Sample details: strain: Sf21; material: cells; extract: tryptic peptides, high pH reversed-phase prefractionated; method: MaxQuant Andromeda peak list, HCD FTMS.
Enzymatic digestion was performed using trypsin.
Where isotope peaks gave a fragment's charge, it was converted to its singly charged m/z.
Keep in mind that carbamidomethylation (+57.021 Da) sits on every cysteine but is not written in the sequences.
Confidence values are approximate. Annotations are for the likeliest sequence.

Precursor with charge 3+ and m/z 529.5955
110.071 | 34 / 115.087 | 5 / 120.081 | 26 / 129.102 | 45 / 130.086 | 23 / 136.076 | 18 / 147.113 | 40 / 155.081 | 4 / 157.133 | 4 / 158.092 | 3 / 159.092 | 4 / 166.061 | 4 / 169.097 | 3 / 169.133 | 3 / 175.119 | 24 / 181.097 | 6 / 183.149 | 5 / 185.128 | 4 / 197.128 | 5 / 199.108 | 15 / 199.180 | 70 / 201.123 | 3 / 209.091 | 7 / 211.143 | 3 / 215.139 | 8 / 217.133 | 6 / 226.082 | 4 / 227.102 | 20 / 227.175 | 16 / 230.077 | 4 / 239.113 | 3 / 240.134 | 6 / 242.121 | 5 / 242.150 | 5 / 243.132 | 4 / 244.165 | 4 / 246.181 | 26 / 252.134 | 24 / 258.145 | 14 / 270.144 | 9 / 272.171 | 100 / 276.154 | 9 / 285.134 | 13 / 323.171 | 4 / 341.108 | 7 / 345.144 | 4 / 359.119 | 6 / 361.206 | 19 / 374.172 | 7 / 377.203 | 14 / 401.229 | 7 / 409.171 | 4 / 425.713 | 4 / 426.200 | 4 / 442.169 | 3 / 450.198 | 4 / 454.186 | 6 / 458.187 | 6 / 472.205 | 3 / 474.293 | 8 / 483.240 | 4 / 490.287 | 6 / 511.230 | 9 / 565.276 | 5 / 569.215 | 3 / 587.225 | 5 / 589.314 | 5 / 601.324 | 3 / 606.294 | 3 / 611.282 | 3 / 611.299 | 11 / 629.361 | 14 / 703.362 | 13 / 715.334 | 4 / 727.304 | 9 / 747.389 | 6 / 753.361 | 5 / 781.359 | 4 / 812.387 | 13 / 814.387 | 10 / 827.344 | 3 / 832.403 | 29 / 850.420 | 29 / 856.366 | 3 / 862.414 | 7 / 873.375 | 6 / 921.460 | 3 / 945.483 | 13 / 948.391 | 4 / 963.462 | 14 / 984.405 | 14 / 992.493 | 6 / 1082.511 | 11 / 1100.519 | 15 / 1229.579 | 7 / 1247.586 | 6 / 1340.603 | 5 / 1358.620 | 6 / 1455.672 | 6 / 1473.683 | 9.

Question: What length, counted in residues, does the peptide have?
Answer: 13 residues long.

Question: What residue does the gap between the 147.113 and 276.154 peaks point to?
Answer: Spacing 129.041 -> glutamate (E), residue mass 129.043.

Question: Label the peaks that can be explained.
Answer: 147.113: y1 +K, 276.154: y2 +E, 377.203: y3 +T, 490.287: y4 +L, 747.389: y6 +EQ, 862.414: y7 +D, 963.462: y8 +T, 1100.519: y9 +H, 1247.586: y10 +F, 1473.683: y12 +PE, 211.143: b2 +LP, 129.102: y1-H2O, 130.086: y1-NH3, 258.145: y2-H2O, 601.324: y5-NH3, 1082.511: y9-H2O, 1229.579: y10-H2O, 1358.620: y11-H2O, 1455.672: y12-H2O, 183.149: a2, 374.172: PEF internal, 511.230: PEFH internal, 727.304: PEFHTD internal, 110.071: imm. H, 120.081: imm. F

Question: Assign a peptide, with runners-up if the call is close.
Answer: LPEFHTDEQLTEK
Probability correct: 0.99